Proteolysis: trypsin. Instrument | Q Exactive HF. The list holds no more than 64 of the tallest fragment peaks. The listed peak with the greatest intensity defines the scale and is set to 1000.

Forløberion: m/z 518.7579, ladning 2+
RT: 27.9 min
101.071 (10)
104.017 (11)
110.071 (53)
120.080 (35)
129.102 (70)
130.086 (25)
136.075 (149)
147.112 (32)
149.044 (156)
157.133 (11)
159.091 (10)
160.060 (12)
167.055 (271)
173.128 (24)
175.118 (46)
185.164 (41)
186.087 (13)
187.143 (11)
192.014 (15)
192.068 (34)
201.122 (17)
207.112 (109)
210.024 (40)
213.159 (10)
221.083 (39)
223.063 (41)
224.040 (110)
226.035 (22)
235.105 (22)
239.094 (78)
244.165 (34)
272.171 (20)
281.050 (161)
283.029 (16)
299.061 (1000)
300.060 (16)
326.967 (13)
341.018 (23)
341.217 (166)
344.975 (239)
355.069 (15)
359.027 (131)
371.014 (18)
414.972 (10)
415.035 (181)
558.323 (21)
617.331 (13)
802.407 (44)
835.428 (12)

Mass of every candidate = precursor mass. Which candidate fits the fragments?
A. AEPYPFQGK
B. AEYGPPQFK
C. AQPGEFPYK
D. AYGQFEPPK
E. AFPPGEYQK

D
Match counts for b and y ions: 1 for A, 1 for B, 1 for C, 6 for D and 1 for E.

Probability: 99%
Explained peaks: 147.112 is y1 +K, 244.165 is y2 +P, 341.217 is y3 +P, 617.331 is y5 +FE, 802.407 is y7 +GQ, 235.105 is b2 +AY, 129.102 is y1-H2O, 130.086 is y1-NH3, 207.112 is a2, 101.071 is imm Q, 120.080 is imm F, 136.075 is imm Y